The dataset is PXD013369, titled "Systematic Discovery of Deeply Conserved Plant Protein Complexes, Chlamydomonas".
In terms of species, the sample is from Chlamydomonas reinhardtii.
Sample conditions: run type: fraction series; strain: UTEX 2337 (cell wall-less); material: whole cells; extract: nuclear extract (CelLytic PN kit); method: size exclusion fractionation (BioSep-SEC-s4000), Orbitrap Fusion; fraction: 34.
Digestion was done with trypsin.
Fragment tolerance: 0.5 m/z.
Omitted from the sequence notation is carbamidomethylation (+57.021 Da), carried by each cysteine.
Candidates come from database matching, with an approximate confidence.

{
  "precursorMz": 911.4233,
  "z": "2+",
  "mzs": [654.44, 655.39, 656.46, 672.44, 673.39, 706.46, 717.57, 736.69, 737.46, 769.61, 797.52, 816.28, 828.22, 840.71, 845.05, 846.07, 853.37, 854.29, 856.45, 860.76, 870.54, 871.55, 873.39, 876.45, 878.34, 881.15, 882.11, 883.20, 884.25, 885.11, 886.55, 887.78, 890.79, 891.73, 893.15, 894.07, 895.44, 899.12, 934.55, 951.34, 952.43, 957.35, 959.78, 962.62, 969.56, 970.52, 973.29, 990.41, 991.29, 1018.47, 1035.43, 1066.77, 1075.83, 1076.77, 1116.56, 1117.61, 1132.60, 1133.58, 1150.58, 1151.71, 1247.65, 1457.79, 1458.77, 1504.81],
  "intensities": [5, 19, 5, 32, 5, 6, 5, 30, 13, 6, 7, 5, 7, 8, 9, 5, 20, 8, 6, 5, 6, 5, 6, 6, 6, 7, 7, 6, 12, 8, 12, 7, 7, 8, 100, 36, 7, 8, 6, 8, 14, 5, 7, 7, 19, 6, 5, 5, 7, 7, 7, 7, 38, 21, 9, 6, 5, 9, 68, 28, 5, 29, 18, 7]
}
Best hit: SYNPPLPSIFMDAAANN
Estimated probability: 99%
Formula: C81H120N20O26S
Theoretical neutral mass: 1820.8403 Da
Matched intensity: 40%
Cleavages seen: 7 of 16
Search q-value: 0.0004
Protein match: Glutamyl-tRNA reductase binding protein (GluTRBP, E9N731)
Location: 282-298
Observed mass: 1820.832 Da
Fragment assignments: y11 1150.58, b6 672.44, y14 1457.79, y11+i 1151.71, y8 853.37, b6-NH3 655.39, b9 969.56, y14+i 1458.77, b10 1116.56, y11-NH3 1133.58, y8+i 854.29, b14 1504.81, y10-H2O 1035.43, b8 856.45, b10+i 1117.61, b9+i 970.52, y7 706.46, b6+i 673.39, y11-H2O 1132.60, b6-H2O 654.44, b6-NH3+i 656.46, b11 1247.65